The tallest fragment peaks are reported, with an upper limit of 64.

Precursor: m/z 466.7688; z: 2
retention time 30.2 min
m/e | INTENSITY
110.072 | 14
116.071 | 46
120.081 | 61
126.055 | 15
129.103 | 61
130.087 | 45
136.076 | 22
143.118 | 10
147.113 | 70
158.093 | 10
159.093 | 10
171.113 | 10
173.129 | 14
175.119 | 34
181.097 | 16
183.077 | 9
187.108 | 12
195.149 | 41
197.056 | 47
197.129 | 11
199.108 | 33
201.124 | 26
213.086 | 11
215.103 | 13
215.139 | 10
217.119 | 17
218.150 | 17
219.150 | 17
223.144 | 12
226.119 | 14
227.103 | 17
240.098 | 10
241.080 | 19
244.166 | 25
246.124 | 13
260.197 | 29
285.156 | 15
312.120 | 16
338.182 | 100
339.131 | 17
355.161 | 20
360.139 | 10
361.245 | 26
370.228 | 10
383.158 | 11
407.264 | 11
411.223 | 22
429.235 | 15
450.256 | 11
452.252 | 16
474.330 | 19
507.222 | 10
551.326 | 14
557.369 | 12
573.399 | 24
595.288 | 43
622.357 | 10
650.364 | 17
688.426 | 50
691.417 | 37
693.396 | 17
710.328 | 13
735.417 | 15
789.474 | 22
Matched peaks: 147.113 -> y1 +K, 260.197 -> y2 +I, 361.245 -> y3 +T, 474.330 -> y4 +L, 573.399 -> y5 +V, 688.426 -> y6 +D, 789.474 -> y7 +T, 360.139 -> b3 +(ac)-TTD, 129.103 -> y1-18, 130.087 -> y1-17, 227.103 -> b2-18, 116.071 -> a1, 217.119 -> a2, 429.235 -> internal TDVL
Candidates:
1. (ac)-TTDVLTIK [0.90]
Calculated mass: 931.5226 Da
Precursor mass error: +0.5 ppm
Backbone bonds with an ion: 7 of 7

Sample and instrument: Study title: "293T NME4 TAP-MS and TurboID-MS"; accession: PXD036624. The sample analysed here came from Homo sapiens. Conditions of this sample: strain: HEK293T; material: cells; treatment: bait: NME4. Proteins were cut into peptides with trypsin. Fragmentation: HCD; instrument: Q Exactive HF.